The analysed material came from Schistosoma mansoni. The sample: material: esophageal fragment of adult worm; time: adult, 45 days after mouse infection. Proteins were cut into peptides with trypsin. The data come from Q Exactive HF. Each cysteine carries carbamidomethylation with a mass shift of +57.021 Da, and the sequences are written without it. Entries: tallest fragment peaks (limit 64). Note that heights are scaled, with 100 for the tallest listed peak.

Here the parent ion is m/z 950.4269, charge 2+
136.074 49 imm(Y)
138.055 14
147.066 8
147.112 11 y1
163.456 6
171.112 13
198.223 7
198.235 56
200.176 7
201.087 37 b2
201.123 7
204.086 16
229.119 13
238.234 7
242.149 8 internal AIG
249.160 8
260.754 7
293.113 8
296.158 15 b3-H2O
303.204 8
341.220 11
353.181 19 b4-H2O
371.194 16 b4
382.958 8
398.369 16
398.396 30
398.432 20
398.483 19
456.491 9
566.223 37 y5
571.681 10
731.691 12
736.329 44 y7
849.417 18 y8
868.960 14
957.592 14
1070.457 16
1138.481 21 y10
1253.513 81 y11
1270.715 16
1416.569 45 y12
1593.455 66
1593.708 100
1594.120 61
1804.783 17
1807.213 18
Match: EAIGLYDECLGLCGSDK
Certainty: 99%
Modifications: only the fixed ones
Calculated mass: 1898.8390 Da
Precursor mass error: +0.1 ppm
Explained intensity: 38%
Bonds covered: 9 of 16
Neutral mass: 1898.839 Da
Order taken from the database: E1-A2, I3-G4, E8-C9, G11-L12, C13-D16